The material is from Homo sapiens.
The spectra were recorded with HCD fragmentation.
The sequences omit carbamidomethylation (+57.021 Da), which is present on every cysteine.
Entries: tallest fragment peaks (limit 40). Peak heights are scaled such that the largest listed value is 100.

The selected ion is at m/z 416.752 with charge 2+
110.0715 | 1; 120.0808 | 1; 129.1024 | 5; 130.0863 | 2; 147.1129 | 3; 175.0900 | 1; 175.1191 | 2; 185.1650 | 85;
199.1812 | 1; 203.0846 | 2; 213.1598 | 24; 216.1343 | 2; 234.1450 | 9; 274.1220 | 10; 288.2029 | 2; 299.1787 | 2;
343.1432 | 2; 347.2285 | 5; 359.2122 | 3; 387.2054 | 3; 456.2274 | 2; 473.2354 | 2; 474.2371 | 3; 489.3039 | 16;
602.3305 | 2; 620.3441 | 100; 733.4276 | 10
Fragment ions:
* 620.3441 = y6
* 185.1650 = a2
* 213.1598 = b2
* 489.3039 = y5
* 274.1220 = int. MAA
* 733.4276 = y7
* 234.1450 = y2
* 347.2285 = y3
* 129.1024 = y1-H2O
* 387.2054 = int. IMAA
* 147.1129 = y1
* 602.3305 = y6-H2O
* 130.0863 = y1-NH3
* 203.0846 = int. MA
* 216.1343 = y2-H2O
* 175.0900 = int. MA-CO
Best match: VIMAALSK (firm)
Modified residues: none; Chemical formula: C37H69N9O10S; Calculated mass: 831.4888 Da; Share of listed intensity explained: 93%; Source protein: NCK-interacting protein with SH3 domain (NCKIPSD, Q9NZQ3); Protein positions: 572-579; Species: Homo sapiens; Observed mass: 831.489 Da